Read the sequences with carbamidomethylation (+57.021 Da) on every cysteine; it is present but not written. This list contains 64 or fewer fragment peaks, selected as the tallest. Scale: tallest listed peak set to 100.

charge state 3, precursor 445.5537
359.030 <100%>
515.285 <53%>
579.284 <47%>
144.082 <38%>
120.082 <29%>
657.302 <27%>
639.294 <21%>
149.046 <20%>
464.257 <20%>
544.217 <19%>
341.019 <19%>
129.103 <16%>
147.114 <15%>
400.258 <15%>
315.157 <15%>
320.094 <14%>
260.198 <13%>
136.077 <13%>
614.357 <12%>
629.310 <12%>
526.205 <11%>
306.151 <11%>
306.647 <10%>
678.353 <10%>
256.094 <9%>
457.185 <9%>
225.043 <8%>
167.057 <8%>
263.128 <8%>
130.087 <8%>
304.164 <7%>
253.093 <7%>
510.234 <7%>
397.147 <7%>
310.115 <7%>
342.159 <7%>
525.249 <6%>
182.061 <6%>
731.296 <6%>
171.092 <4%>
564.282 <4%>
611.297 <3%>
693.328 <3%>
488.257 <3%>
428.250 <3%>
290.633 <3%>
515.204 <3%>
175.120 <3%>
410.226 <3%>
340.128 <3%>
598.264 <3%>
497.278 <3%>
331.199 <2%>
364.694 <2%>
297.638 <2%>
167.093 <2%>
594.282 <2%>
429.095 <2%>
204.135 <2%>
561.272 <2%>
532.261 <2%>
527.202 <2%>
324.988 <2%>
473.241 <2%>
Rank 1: FGHDSLVDGM[Oxidation]LK (very high, 99%)
Monoisotopic mass: 1333.6336 Da
Error: +4.2 ppm
Explained intensity: 51%
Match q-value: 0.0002
Precursor neutral mass: 1333.639 Da
Peak labels:
  120.082 imm(F)
  129.103 y1-18
  130.087 y1-17
  147.114 y1
  260.198 y2
  310.115 internal-GHD
  320.094 internal-DGM[Oxidation]
  340.128 internal-HDS
  342.159 b3
  397.147 internal-GHDS
  400.258 y4-64
  457.185 b4
  464.257 y4
  515.285 y5-64
  526.205 b5-18
  544.217 b5
  561.272 y5-18
  579.284 y5
  614.357 y6-64
  629.310 a6
  639.294 b6-18
  657.302 b6
  678.353 y6

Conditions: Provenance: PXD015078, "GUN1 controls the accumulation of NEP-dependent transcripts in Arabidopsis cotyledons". The biological source of the sample is Arabidopsis thaliana. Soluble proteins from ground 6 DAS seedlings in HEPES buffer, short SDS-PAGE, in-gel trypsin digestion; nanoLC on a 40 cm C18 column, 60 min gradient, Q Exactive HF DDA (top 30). Conditions of this sample: strain: Col-0; genotype: wild type; material: seedlings (cotyledons); treatment: lincomycin; time: 6 days after sowing; extract: soluble protein fraction. Proteins were subjected to digestion with trypsin.